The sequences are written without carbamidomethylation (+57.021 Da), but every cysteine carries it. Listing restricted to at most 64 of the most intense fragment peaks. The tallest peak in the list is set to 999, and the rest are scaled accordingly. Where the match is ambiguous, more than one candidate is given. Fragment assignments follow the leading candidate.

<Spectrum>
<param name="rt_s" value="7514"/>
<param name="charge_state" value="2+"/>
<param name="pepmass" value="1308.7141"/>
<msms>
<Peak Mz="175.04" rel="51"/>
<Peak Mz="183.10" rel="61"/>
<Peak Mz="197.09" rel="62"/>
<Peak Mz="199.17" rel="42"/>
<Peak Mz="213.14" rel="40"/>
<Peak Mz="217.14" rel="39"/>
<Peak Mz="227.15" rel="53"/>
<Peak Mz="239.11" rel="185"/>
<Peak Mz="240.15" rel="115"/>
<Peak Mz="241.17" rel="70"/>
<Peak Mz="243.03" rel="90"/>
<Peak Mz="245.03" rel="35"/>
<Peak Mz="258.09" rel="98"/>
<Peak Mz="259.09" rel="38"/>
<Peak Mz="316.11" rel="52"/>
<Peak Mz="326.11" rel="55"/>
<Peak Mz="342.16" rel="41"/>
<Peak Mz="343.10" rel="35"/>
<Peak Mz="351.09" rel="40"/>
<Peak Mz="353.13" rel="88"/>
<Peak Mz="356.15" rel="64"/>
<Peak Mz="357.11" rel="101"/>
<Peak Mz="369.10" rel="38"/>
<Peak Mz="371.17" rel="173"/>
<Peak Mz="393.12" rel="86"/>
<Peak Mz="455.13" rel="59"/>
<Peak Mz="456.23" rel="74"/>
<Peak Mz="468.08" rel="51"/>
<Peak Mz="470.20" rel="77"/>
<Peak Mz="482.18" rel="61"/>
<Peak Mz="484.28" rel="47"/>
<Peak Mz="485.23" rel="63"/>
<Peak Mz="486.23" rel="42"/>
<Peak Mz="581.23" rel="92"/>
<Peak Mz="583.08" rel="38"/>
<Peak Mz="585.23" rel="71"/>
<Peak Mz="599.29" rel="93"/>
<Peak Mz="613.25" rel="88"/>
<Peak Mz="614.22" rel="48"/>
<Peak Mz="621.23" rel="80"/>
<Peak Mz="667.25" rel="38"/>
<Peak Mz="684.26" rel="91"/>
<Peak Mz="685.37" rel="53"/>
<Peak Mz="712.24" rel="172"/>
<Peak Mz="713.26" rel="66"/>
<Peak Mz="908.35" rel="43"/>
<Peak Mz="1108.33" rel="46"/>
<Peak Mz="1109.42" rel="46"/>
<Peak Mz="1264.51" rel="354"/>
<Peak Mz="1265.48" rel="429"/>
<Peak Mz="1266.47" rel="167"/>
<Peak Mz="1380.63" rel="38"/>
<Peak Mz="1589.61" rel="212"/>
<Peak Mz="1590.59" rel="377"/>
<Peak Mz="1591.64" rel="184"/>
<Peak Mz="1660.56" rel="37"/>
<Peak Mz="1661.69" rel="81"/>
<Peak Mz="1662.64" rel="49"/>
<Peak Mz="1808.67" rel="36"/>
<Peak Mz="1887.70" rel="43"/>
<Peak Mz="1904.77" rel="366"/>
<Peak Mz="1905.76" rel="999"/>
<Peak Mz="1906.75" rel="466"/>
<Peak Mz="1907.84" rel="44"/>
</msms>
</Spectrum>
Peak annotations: 175.04 y1, 393.12 y3, 621.23 y5, 908.35 y8, 1108.33 y10, 1264.51 y12, 1589.61 y15, 1904.77 y18, 258.09 b2, 371.17 b3, 484.28 b4, 613.25 b5, 712.24 b6, 353.13 b3-H2O, 456.23 a4, 585.23 a5, 684.26 a6, 713.26 b6 13C
ID: KEIIEVPFAPLDGVTVASEVEAFR [0.99]
Elemental formula: C120H190N28O37; Monoisotopic mass: 2615.3847 Da; Precursor mass error: +11.1 ppm; Share of listed intensity explained: 31%; Bond coverage: 12 of 23; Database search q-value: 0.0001; Protein match: Putative major head protein (ORF122, F1D1E5); Residues: 76-99; Observed mass: 2615.414 Da; Residues the ladder does not order: K1-E2, P7-A9, P10-D12, G13-V14, T15-V16, A17-E19, V20-E21, A22-F23

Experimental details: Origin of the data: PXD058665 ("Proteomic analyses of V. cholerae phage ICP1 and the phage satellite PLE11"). Species listed for the study: Vibrio cholerae O1 biovar El Tor str. N16961 and Vibrio phage ICP1_2006_E. Conditions of this sample: strain: ICP1_2006_Dha_E deltaCRISPR deltacas2-3; material: purified ICP1 virions; genotype: PLE-negative host; treatment: infection with ICP1_2006_Dha_E deltaCRISPR deltacas2-3 at MOI 2.5. Digestion: trypsin. Note that the data were acquired on Orbitrap Fusion Lumos with HCD fragmentation. Fragment m/z values are accurate only to about 0.5.